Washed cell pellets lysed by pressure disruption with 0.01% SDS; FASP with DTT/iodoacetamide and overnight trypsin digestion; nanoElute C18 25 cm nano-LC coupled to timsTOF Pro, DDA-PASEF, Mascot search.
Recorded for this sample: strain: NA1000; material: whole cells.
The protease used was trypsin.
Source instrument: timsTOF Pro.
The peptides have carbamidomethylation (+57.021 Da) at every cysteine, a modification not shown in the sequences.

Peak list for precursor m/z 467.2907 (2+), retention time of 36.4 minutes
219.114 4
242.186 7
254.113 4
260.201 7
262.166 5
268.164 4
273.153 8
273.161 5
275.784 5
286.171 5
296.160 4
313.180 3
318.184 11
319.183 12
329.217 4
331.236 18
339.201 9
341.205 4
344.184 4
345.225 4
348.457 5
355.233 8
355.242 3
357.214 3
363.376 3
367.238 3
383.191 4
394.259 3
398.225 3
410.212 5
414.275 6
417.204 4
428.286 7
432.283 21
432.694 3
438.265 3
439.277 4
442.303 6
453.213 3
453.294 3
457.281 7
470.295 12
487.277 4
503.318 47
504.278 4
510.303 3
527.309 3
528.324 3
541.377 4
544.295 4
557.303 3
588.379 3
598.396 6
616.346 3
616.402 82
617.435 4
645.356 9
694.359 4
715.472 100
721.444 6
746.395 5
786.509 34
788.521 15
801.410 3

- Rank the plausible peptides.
  FAVIATALK
Certainty: 99%

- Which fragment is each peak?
  219.11 (b2) | 242.19 (y2-18) | 260.20 (y2) | 318.18 (b3) | 331.24 (y3) | 355.23 (internal-AVIA) | 357.21 (internal-IATA) | 414.28 (y4-18) | 432.28 (y4) | 503.32 (y5) | 598.40 (y6-18) | 616.40 (y6) | 715.47 (y7) | 786.51 (y8)

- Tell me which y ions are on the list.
  y2, y3, y4, y5, y6, y7 and y8.

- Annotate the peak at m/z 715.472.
  mz=715.472; ion=y7; description=the last 7 residues (VIATALK), charge 1+

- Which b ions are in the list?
  b2 and b3.

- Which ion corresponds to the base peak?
  The m/z 715.472 peak is y7, meaning the last 7 residues (VIATALK), charge 1+.